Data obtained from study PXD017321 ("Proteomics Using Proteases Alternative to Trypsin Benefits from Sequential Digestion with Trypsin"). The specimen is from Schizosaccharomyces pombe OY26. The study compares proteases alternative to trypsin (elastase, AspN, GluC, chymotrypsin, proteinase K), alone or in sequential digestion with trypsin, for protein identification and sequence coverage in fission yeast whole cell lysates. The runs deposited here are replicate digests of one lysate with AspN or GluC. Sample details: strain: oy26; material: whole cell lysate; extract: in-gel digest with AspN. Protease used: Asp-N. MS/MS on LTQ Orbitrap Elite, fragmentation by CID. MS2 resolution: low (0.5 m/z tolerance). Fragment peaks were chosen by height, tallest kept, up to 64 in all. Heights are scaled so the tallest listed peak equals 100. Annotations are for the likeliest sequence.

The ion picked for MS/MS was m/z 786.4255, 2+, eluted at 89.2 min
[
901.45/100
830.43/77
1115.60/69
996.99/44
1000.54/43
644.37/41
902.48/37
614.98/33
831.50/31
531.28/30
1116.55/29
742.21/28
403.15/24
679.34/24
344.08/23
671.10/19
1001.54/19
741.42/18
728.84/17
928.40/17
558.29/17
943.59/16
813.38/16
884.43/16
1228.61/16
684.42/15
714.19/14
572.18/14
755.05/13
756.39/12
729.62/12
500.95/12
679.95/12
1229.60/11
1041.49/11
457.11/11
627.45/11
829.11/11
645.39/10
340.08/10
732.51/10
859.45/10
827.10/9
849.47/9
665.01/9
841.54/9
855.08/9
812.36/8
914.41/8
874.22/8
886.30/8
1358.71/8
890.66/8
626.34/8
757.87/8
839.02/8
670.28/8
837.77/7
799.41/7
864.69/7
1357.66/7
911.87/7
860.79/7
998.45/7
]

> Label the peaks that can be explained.
- 901.45: y8
- 830.43: y7
- 1115.60: y10
- 1000.54: y9
- 644.37: y6
- 902.48: y8 isotope
- 614.98: y11++
- 831.50: y7 isotope
- 531.28: y5
- 1116.55: y10 isotope
- 742.21: b7
- 403.15: y4
- 679.34: y12++
- 344.08: b3
- 1001.54: y9 isotope
- 728.84: y13++
- 928.40: b8
- 558.29: y10++
- 813.38: y7-NH3
- 884.43: y8-NH3
- 1228.61: y11
- 572.18: b5
- 500.95: y9++
- 1229.60: y11 isotope
- 1041.49: b9
- 457.11: b4
- 645.39: y6 isotope
- 626.34: y6-H2O
- 670.28: y12-H2O++
- 1357.66: y12

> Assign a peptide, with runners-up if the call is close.
DVEIDVAWLKANAK
Posterior probability: 99%
Other possibilities: none in contention

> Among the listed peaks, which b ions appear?
b3, b4, b5, b7, b8 and b9.

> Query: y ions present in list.
y4, y5, y6, y7, y8, y9, y10, y11, y12 and y13.